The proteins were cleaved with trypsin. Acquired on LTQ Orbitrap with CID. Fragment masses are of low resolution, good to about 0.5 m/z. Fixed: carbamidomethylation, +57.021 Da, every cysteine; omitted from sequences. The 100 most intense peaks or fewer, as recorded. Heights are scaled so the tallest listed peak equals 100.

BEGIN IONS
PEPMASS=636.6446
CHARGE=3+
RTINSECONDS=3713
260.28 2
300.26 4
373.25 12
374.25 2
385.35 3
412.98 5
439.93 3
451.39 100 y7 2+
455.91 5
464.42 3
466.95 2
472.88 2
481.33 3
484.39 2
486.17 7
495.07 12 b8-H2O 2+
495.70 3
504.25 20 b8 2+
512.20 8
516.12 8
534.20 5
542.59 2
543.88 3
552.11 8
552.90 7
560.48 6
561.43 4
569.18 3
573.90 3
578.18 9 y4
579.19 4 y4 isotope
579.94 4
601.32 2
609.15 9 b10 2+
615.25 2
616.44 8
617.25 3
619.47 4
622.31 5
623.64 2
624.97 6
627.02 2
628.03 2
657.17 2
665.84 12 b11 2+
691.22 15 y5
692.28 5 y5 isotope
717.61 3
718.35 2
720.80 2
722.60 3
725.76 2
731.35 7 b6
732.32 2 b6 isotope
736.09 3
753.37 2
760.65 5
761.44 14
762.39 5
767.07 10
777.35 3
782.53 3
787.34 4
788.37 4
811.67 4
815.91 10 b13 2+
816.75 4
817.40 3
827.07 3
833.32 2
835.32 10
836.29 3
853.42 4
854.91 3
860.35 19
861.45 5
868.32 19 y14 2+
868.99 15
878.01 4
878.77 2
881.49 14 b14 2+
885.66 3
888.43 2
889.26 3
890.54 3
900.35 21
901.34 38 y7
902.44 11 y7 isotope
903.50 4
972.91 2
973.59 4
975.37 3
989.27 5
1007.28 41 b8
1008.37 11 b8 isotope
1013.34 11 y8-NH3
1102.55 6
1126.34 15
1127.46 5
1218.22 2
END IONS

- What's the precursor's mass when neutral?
  The calculation (m/z − 1.00728) × 3 returns 1906.912 Da.

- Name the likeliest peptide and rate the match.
  1. [Carbamyl]-EATEKEFEPLLNWMK, probability 85%
2. none of these, probability 15%

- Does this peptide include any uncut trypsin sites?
  Cleavage was missed after K5, for a total of 1.

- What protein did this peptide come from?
  Endoplasmin (Hsp90b1, P08113), residues 609 to 623.

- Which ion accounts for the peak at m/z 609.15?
  At m/z 609.15: b10 2+, corresponding to the first 10 residues (EATEKEFEPL), charge 2+.